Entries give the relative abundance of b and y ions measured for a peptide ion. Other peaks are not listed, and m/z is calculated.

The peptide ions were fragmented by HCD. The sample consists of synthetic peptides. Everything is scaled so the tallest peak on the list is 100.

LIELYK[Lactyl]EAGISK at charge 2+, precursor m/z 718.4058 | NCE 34
147.113 33 y1
227.175 100 b2
234.145 43 y2
347.229 15 y3
356.218 69 b3
404.250 38 y4
475.287 42 y5
540.800 11 y9++
604.330 67 y6
804.446 60 y7
967.509 86 y8
1080.594 55 y9
1209.636 71 y10
1322.720 12 y11

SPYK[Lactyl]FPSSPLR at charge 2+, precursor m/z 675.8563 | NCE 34
175.119 24 y1
185.092 23 b2
288.203 3 y2
348.155 11 b3
385.256 6 y3
548.271 23 b4
559.320 4 y5
632.340 5 y10++
656.373 100 y6
803.441 66 y7
1003.557 39 y8
1166.620 25 y9

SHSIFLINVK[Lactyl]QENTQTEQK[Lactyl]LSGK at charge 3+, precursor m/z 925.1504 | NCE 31
147.113 51 y1
204.134 33 y2
225.098 34 b2
291.166 100 y3
312.130 18 b3
404.250 38 y4
425.214 16 b4
456.751 2 b8++
506.285 4 b9++
572.283 27 b5
604.366 17 y5
685.367 46 b6
732.425 20 y6
798.451 24 b7
861.468 41 y7
912.494 22 b8
962.515 31 y8
988.500 20 y16++
1011.562 14 b9
1085.542 5 b18++
1090.574 15 y9
1101.584 3 y18++
1191.622 5 y10
1211.678 6 b10
1305.664 14 y11
1434.707 11 y12
1562.766 9 y13

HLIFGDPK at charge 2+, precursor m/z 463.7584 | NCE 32
147.113 23 y1
244.166 100 y2
251.150 44 b2
282.145 1 y5++
342.179 8 b6++
359.193 2 y3
364.234 13 b3
395.229 1 y7++
416.214 1 y4
511.303 2 b4
563.282 2 y5
568.324 4 b5
676.366 5 y6
683.351 28 b6
789.451 4 y7

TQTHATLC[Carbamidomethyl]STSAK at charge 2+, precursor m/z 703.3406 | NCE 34
147.113 72 y1
218.150 47 y2
230.114 2 b2
305.182 68 y3
406.230 100 y4
1000.452 20 b9
1101.499 4 b10

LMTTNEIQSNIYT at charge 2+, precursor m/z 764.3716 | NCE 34
120.066 11 y1
245.132 31 b2
283.129 100 y2
346.180 11 b3
561.270 10 b5
690.313 57 b6
803.397 23 b7
931.455 13 b8
1018.487 11 b9
1132.530 26 b10
1245.614 16 b11

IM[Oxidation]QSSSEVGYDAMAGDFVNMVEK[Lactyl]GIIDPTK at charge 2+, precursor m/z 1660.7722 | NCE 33
147.113 9 y1
248.160 12 y2
261.127 33 b2
345.213 100 y3
389.185 25 b3
460.240 37 y4
476.217 15 b4
563.249 5 b5
573.324 23 y5
686.408 9 y6
743.430 52 y7
779.324 10 b7
878.392 12 b8
943.546 27 y8
1072.589 29 y9
1171.657 12 y10
1284.541 2 b12
1302.697 9 y11
1416.740 17 y12
1515.809 6 y13
1662.877 5 y14
1834.926 4 y16
1905.963 4 y17

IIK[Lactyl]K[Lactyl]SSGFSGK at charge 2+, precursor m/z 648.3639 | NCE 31
147.113 15 y1
204.134 24 y2
227.175 29 b2
291.166 31 y3
401.239 12 b6++
427.292 42 b3
435.222 7 y8++
438.235 6 y4
495.256 19 y5
535.280 100 y9++
582.288 26 y6
591.822 10 y10++
627.408 2 b4
669.320 92 y7
714.440 1 b5
801.472 1 b6
869.436 95 y8
1005.562 1 b8
1069.552 100 y9
1182.636 11 y10

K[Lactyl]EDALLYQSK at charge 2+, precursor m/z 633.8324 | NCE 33
147.113 24 y1
234.145 63 y2
315.161 2 b5++
330.166 40 b2
362.203 34 y3
445.193 52 b3
516.230 23 b4
525.267 77 y4
629.314 14 b5
638.351 53 y5
742.398 8 b6
751.435 33 y6
822.472 30 y7
905.461 2 b7
937.499 100 y8
1066.542 45 y9

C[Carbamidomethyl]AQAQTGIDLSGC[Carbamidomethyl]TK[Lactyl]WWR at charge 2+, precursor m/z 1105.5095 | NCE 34
175.119 100 y1
361.198 45 y2
547.278 33 y3
747.394 27 y4
848.441 20 y5
1065.493 16 y7

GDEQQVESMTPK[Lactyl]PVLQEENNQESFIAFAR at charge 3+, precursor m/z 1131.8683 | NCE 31
173.056 34 b2
175.119 85 y1
246.156 13 y2
302.098 23 b3
393.224 19 y3
430.157 24 b4
464.262 39 y4
558.215 37 b5
577.346 42 y5
724.414 42 y6
811.446 49 y7
940.489 63 y8
1145.079 40 y19++
1195.603 100 y20++
1296.633 25 y11
1418.695 9 y24++

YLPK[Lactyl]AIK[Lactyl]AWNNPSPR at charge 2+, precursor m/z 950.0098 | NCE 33
175.119 16 y1
272.172 12 y2
277.155 9 b2
456.257 35 y4
570.299 13 y5
571.291 5 y9++
574.324 5 b4
645.361 9 b5
684.342 23 y6
811.936 60 y13++
870.422 42 y7
941.459 78 y8
1141.575 81 y9
1254.659 55 y10
1325.696 100 y11
1525.812 7 y12
1622.865 38 y13

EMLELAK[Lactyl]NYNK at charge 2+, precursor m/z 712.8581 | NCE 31
147.113 42 y1
261.090 66 b2
261.156 37 y2
374.174 22 b3
424.219 13 y3
461.753 9 y7++
503.217 5 b4
538.262 34 y4
582.817 5 y9++
687.338 5 b6
738.378 30 y5
809.415 100 y6
922.499 54 y7
1051.542 42 y8
1164.626 18 y9